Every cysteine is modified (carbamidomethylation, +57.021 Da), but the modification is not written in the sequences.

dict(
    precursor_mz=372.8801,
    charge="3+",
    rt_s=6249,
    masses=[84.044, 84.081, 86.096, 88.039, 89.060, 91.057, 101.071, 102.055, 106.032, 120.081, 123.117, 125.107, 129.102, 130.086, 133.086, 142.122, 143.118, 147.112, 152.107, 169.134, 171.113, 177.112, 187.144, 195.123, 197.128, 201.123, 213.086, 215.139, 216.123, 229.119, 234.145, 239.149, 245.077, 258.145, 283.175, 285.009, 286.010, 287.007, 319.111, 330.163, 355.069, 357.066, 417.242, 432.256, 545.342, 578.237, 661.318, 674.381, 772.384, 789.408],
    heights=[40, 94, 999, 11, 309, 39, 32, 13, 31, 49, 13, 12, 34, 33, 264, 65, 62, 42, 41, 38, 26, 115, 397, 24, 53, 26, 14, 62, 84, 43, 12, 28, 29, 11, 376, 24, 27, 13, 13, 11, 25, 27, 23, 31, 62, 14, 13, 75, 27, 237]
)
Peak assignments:
y1 147.112
y3 432.256
y4 545.342
y5 674.381
y6 789.408
b2 215.139
y1-H2O 129.102
y1-NH3 130.086
y2-H2O 258.145
y6-NH3 772.384
b2-H2O 197.128
a2 187.144
LD-CO internal 201.123
LD internal 229.119
DE internal 245.077
TLD internal 330.163
Imm-E-H2O 84.044
Imm-K-NH3 84.081
Imm-L/I 86.096
Imm-D 88.039
Imm-E 102.055
Call: LTLDEIREK
Assignment confidence: 0.99
Other contenders: nothing close
Formula: C48H85N13O17
Calculated monoisotopic mass: 1115.6186 Da
Backbone bonds with an ion: 6 of 8
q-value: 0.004
Organism: Helicobacter pylori
Residues the ladder does not order: L1-T2, R7-E8

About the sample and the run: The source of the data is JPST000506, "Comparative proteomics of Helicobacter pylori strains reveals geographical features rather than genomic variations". The digestion used trypsin.